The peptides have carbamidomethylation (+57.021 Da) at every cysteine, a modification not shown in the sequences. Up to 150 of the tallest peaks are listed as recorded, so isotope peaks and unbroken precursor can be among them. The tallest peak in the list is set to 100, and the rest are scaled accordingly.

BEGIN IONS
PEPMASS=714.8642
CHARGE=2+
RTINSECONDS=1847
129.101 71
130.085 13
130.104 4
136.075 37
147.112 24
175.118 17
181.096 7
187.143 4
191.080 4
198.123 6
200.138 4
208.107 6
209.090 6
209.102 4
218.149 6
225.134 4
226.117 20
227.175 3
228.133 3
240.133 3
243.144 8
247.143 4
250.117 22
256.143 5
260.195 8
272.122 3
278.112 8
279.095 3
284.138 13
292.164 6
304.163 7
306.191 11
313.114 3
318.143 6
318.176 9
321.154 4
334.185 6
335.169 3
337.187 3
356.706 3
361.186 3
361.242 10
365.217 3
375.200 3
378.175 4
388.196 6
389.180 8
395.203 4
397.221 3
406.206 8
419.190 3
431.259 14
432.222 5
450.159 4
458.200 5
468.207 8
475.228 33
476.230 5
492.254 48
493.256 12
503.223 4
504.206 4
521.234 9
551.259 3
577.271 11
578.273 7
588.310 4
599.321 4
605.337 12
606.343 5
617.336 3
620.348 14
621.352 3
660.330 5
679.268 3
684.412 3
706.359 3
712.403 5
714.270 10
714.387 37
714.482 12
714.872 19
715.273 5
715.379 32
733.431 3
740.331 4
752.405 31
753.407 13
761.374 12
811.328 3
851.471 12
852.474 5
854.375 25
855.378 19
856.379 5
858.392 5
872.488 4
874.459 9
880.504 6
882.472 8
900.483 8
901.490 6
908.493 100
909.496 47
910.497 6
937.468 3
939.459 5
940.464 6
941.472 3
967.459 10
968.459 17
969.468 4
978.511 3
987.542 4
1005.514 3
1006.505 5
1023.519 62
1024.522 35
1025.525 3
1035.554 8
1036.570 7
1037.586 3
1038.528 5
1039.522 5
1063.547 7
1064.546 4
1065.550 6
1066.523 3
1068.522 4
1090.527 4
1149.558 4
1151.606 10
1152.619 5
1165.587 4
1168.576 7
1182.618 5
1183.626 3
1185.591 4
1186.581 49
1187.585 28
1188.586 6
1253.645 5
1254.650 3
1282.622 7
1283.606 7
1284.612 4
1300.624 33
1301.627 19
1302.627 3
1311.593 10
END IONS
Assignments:
mz,ion
136.075,Y immonium
175.118,y1
225.134,b2-H2O
226.117,b2-NH3
243.144,b2
247.143,int. VF
250.117,int. NY-CO
272.122,int. N(+0.98)GV
278.112,int. NY
279.095,int. YN(+0.98)
304.163,int. GVF
318.143,int. PGY
321.154,y2-NH3
378.175,y3-NH3
388.196,b3-H2O
389.180,b3-NH3
395.203,y3
406.206,b3
419.190,int. N(+0.98)GVF
450.159,int. NYN(+0.98)G
475.228,y4-NH3
476.230,y4-NH3 iso1
492.254,y4
493.256,y4 iso1
503.223,b4-H2O
504.206,b4-NH3
521.234,b4
588.310,y5-NH3
605.337,y5
606.343,y5 iso1
752.405,y6
753.407,y6 iso1
851.471,y7
852.474,y7 iso1
908.493,y8
909.496,y8 iso1
910.497,y8 iso2
937.468,b8
1023.519,y9
1024.522,y9 iso1
1025.525,y9 iso2
1186.581,y10
1187.585,y10 iso1
1188.586,y10 iso2
1283.606,y11-NH3
1284.612,y11-NH3 iso1
1300.624,y11
1301.627,y11 iso1
1302.627,y11 iso2
Ranking:
1) KNYN(+0.98)GVFLPGYR (99%)
Mods: deamidation on N4
Calculated monoisotopic mass: 1427.7197 Da
Explained intensity: 50%
Cleavages seen: 10 of 11
Protein match: 4-hydroxyphenylpyruvate dioxygenase (Fjoh_0729, A5FM06)
Location: 158-169
Neutral mass: 1427.714 Da

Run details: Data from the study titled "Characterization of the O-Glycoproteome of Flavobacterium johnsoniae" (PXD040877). The sample derives from Flavobacterium johnsoniae UW101. Protein cleavage by trypsin. The instrument in this experiment was Orbitrap Fusion Lumos.